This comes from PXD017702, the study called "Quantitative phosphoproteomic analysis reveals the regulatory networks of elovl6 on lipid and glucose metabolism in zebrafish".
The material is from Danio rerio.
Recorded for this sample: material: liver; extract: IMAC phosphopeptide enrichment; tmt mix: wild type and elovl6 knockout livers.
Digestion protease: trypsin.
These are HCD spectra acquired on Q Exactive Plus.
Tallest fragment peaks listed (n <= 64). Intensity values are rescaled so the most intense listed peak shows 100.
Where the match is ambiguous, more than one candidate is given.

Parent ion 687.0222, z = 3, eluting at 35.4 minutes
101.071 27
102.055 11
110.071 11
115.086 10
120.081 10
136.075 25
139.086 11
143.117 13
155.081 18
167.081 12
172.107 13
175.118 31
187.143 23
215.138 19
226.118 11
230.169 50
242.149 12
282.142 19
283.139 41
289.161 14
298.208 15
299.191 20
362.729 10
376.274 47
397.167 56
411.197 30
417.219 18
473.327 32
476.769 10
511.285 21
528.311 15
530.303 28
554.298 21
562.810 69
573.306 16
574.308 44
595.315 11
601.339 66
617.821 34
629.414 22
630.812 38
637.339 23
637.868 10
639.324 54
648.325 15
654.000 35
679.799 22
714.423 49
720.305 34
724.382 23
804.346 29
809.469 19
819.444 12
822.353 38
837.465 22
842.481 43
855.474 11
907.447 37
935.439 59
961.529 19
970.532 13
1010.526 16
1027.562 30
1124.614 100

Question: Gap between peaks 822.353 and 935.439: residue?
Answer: gap=113.086; residue=leucine or isoleucine (L/I); residue mass=113.084

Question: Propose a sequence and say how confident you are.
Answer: (tmt)-S(ph)PPSSGIPGQQLALQNR
Estimated confidence: highly likely, 95%

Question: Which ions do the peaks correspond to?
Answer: 101.071 -> imm. Q; 155.081 -> int PG; 175.118 -> y1; 230.169 -> cleaved tag; 242.149 -> int QL; 282.142 -> int PPS; 283.139 -> int PGQ; 289.161 -> y2; 397.167 -> b1; 411.197 -> int PGQQ; 417.219 -> y3; 530.303 -> y4; 554.298 -> y10-NH3++; 562.810 -> y10++; 595.315 -> int PGQQLA; 601.339 -> y5; 714.423 -> y6; 724.382 -> b6-H3PO4; 804.346 -> b6-H2O; 822.353 -> b6; 837.465 -> b7-H3PO4; 842.481 -> y7; 907.447 -> a7; 935.439 -> b7; 970.532 -> y8; 1010.526 -> y9-NH3; 1027.562 -> y9; 1124.614 -> y10

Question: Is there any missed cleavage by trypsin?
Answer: It has none.

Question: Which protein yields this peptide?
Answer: Uncharacterized protein ankrd24 isoform X1 (ankrd24, A0A8M9PSG1), residues 1038 to 1054.